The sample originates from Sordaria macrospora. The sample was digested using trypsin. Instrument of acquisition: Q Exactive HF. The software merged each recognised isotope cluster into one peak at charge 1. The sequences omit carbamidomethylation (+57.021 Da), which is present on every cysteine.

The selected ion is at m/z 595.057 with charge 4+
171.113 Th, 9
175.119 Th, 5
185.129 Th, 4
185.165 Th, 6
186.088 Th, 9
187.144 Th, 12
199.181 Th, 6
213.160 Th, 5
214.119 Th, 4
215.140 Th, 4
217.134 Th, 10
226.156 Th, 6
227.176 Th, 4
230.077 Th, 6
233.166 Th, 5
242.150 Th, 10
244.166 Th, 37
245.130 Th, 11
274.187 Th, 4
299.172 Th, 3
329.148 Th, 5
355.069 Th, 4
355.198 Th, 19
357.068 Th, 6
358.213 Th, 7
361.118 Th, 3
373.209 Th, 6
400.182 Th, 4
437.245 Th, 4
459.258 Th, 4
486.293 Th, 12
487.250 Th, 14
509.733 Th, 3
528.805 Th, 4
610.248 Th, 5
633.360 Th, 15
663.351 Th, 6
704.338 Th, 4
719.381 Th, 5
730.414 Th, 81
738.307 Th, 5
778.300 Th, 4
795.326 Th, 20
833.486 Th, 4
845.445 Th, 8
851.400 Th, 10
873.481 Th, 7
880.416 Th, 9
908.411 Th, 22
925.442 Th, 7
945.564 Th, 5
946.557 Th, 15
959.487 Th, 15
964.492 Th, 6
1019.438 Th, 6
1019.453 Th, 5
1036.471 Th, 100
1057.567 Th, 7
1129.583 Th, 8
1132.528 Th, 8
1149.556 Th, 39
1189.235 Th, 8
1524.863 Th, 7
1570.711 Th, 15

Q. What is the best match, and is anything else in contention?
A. NAIEHDDIQIVAVNDPFIEPK [99%]

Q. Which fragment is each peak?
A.
VA internal 171.11
AI internal 185.13
IV-28 internal 185.17
b2 186.09
IV internal 213.16
VN internal 214.12
PF-28 internal 217.13
y2-18 226.16
ND internal 230.08
IQ internal 242.15
y2 244.17
PF internal 245.13
b3 299.17
VND internal 329.15
y3-18 355.20
PFI internal 358.21
y3 373.21
AVND internal 400.18
y4 486.29
b9-18^2 509.73
y5 633.36
y6 730.41
b7-17 778.30
b7 795.33
y7 845.45
a8 880.42
b8 908.41
y8 959.49
b9-17 1019.44
b9 1036.47
y10 1129.58
b10-17 1132.53
b10 1149.56